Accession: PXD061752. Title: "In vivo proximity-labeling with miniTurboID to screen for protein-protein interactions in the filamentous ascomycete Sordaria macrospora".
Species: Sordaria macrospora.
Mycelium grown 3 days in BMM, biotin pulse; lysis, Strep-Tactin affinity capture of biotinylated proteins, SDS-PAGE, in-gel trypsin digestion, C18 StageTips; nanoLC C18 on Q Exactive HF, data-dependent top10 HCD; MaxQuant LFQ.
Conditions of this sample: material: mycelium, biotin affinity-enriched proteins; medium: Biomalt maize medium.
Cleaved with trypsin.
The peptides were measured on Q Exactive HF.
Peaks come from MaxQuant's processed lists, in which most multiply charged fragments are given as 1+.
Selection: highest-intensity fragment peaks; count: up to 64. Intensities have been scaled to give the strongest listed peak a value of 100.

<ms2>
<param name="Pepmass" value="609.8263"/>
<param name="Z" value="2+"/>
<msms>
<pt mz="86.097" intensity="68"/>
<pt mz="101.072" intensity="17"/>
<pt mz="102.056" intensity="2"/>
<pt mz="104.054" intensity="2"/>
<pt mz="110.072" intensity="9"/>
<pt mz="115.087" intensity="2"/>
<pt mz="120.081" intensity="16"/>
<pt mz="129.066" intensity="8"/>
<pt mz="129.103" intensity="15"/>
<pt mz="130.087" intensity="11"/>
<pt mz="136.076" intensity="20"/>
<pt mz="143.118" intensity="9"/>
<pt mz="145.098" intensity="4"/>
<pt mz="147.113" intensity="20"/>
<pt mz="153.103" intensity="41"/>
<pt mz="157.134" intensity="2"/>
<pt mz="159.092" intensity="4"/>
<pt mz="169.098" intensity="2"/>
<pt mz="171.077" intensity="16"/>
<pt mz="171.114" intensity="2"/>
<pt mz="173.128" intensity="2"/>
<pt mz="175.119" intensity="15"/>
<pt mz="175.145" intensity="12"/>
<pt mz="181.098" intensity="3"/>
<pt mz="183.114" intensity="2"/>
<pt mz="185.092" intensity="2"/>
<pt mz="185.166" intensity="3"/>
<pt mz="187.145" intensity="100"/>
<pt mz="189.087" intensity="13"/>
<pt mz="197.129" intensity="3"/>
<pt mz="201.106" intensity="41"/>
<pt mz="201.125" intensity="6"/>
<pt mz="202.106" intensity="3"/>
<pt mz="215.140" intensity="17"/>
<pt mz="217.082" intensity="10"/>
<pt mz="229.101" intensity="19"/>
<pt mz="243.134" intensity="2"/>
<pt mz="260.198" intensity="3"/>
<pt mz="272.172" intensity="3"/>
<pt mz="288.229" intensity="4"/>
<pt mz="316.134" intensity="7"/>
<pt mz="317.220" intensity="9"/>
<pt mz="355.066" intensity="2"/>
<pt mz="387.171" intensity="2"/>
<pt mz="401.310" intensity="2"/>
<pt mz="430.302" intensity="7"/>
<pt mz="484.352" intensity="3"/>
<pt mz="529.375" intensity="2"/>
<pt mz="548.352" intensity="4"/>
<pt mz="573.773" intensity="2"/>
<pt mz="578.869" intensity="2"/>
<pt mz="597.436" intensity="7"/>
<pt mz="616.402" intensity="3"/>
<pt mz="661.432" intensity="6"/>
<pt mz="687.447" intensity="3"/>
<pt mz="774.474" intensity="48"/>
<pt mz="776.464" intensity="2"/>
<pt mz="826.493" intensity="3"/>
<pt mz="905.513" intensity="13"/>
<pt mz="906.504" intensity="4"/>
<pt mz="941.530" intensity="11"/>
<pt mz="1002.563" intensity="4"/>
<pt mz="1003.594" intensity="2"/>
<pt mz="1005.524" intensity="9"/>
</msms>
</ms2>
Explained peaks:
m/z 147.11: y1
m/z 260.20: y2
m/z 317.22: y3
m/z 430.30: y4
m/z 529.38: y5
m/z 616.40: y6
m/z 687.45: y7
m/z 774.47: y8
m/z 905.51: y9
m/z 1002.56: y10
m/z 217.08: b2
m/z 129.10: y1-H2O
m/z 130.09: y1-NH3
m/z 189.09: a2
m/z 316.13: int. PMS
m/z 387.17: int. PMSA
m/z 86.10: imm(L/I)
m/z 104.05: imm(M)
Proposed peptides:
#1 TDPMSASVIGIK | 99%
Mods: none; Explained intensity: 35%; Cleavages seen: 10 of 11; Source protein: ATP-dependent 6-phosphofructokinase (SMACR_01314, A0A8S8ZWE2); Position in protein: 765-776; Order not fixed by the main ion series: T1-D2